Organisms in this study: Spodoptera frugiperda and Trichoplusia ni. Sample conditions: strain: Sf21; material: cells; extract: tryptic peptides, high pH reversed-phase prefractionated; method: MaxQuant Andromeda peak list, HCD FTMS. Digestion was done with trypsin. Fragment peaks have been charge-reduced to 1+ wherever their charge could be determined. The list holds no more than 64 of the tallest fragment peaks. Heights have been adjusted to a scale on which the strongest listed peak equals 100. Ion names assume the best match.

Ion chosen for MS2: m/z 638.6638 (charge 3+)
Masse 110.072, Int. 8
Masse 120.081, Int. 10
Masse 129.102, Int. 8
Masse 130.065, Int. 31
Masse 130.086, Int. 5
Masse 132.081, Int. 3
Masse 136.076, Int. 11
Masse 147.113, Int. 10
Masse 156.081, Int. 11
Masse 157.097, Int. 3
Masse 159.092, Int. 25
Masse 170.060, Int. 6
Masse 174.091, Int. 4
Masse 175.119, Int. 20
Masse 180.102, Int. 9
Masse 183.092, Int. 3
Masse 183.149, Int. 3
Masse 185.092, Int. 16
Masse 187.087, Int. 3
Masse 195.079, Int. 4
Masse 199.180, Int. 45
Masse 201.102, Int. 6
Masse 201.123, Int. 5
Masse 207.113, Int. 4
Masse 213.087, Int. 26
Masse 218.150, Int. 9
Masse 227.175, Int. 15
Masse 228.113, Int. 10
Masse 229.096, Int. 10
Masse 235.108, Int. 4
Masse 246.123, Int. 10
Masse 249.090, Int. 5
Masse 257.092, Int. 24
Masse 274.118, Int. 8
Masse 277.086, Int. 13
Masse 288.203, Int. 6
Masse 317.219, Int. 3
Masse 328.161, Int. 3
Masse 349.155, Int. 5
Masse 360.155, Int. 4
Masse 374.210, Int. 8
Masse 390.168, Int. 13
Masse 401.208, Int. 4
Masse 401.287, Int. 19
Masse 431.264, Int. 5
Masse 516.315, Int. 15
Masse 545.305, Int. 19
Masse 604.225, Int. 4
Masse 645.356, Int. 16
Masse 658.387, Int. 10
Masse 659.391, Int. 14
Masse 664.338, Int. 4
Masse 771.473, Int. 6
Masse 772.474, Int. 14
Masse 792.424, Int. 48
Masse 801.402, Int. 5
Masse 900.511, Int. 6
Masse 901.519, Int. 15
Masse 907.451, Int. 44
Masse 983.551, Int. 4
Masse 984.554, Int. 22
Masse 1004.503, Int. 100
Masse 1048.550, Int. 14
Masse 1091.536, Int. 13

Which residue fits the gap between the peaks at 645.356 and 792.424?
Observed 147.068, residue mass 147.068, matched to phenylalanine (F).

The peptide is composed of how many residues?
Peptide length = 15 residues.

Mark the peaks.
175.119: y(1); 288.203: y(2); 401.287: y(3); 516.315: y(4); 645.356: y(5); 792.424: y(6); 907.451: y(7); 1004.503: y(8); 1091.536: y(9); 360.155: int PDF; 604.225: int PDFED; 120.081: immonium F; 136.076: immonium Y; 159.092: immonium W

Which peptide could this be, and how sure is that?
VYFARWSPDFEDILR
ID confidence: 0.90